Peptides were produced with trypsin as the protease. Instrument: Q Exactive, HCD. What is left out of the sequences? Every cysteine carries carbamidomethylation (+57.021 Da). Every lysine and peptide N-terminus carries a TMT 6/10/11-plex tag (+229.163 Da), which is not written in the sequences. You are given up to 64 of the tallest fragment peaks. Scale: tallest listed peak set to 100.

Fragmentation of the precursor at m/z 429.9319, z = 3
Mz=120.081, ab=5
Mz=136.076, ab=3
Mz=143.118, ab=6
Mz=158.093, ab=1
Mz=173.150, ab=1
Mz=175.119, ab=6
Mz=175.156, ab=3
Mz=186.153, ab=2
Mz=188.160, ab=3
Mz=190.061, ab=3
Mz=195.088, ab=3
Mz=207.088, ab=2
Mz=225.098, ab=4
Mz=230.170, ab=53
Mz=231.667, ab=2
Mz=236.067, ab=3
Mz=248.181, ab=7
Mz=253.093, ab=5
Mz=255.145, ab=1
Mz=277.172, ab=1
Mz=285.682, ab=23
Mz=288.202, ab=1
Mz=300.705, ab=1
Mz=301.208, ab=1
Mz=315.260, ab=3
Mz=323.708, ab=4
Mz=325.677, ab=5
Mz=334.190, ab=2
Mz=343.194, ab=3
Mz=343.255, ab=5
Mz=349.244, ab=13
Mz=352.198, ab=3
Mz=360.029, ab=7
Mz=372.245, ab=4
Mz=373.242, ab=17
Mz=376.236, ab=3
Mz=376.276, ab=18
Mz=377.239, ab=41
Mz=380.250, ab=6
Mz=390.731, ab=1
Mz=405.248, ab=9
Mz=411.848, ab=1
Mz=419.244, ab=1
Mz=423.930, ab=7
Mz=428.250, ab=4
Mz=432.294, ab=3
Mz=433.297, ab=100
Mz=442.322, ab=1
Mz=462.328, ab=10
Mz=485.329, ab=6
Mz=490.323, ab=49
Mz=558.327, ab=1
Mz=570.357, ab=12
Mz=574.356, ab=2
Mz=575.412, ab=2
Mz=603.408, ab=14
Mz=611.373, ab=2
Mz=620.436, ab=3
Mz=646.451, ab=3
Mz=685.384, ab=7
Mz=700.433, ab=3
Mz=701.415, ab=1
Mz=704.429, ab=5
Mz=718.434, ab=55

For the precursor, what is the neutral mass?
1286.774 Da, obtained as 3 × (m/z − 1.00728).

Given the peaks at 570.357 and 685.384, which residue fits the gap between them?
A gap of 115.027 fits aspartate (D), residue mass 115.027.

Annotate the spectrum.
| m/z | ion |
|---|---|
| 120.081 | imm. F |
| 195.088 | int(HG) |
| 225.098 | int(DH-CO) |
| 230.170 | cleaved tag |
| 253.093 | int(DH) |
| 277.172 | y3-NH3++ |
| 285.682 | y3++ |
| 334.190 | y4-H2O++ |
| 343.194 | y4++ |
| 349.244 | a1+ |
| 376.276 | y1+ |
| 377.239 | b1+ |
| 390.731 | y5-H2O++ |
| 419.244 | b5-H2O++ |
| 423.930 | precursor-H2O+++ |
| 428.250 | b5++ |
| 433.297 | y2+ |
| 462.328 | a2+ |
| 490.323 | b2+ |
| 570.357 | y3+ |
| 575.412 | a3+ |
| 603.408 | b3+ |
| 685.384 | y4+ |
| 718.434 | b4+ |

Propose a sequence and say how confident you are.
FILDHGK
Match probability: 99%

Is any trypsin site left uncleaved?
Zero.